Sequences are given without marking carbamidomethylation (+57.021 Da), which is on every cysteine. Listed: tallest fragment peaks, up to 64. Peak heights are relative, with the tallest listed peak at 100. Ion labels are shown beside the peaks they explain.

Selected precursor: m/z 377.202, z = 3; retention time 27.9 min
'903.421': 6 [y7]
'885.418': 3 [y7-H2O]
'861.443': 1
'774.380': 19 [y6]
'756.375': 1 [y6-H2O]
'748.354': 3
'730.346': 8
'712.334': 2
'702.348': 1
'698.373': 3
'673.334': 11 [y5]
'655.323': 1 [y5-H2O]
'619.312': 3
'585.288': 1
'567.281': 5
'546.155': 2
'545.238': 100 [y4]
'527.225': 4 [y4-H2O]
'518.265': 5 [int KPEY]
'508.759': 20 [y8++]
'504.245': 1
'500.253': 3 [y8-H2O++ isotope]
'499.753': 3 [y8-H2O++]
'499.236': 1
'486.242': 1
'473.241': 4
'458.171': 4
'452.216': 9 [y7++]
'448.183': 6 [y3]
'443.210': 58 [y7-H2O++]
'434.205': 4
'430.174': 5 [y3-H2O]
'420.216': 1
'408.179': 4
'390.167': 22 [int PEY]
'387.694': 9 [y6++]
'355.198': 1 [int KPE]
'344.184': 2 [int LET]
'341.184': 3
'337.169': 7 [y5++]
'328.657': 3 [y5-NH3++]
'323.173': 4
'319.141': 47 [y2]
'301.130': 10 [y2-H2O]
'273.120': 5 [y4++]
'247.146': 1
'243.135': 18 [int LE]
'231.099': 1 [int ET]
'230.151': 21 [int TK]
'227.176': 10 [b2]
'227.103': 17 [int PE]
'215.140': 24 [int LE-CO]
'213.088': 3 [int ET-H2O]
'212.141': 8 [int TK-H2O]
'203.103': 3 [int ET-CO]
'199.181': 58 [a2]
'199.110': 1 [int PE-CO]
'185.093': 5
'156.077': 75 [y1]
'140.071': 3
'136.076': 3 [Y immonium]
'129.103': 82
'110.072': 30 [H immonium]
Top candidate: LLETKPEYH
Estimated probability: 99%
Mods: none
Calculated mass: 1128.5815 Da
Share of listed intensity explained: 81%
Species: Homo sapiens
Order taken from the database: none

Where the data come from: Sample: Homo sapiens. MS/MS fragmentation: HCD.